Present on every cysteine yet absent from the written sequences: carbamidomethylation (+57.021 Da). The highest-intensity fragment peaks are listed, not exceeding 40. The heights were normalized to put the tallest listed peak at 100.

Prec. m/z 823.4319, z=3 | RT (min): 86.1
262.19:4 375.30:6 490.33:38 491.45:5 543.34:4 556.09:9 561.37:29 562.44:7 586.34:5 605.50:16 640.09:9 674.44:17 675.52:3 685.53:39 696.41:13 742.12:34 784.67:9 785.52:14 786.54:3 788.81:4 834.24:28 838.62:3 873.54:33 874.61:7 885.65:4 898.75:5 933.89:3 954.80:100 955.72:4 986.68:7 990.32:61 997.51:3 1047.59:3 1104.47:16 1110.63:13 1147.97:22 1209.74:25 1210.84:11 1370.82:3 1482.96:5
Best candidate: [Formyl]-SLEQVSSHTLVCLLAQLADLSR, probability 0.55; or SLEQVS[Formyl]SHTLVCLLAQLADLSR, probability 0.10; or S[Formyl]LEQVSSHTLVCLLAQLADLSR, probability 0.10; or another sequence or form, probability 0.25
The fragments leave the site open.
Fragment assignments under the best match: 262.19 y2 | 375.30 y3 | 490.33 y4 | 491.45 y4 isotope | 543.34 y5-H2O | 556.09 b10++ | 561.37 y5 | 562.44 y5 isotope | 605.50 b11++ | 674.44 y6 | 675.52 y6 isotope | 685.53 b12++ | 742.12 b13++ | 785.52 y7-NH3 or y21+++ | 834.24 b15++ | 873.54 y8 | 874.61 y8 isotope | 954.80 b17++ | 986.68 y9 | 990.32 b18++ | 997.51 b9 | 1104.47 b20++ | 1110.63 b10 | 1147.97 b21++ | 1209.74 b11 | 1210.84 b11 isotope | 1482.96 b13

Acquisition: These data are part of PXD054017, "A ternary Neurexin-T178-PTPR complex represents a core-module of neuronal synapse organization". The study covers Mus musculus and Rattus norvegicus. Proteolysis was carried out with trypsin. Expect fragment mass errors of up to 0.5 m/z.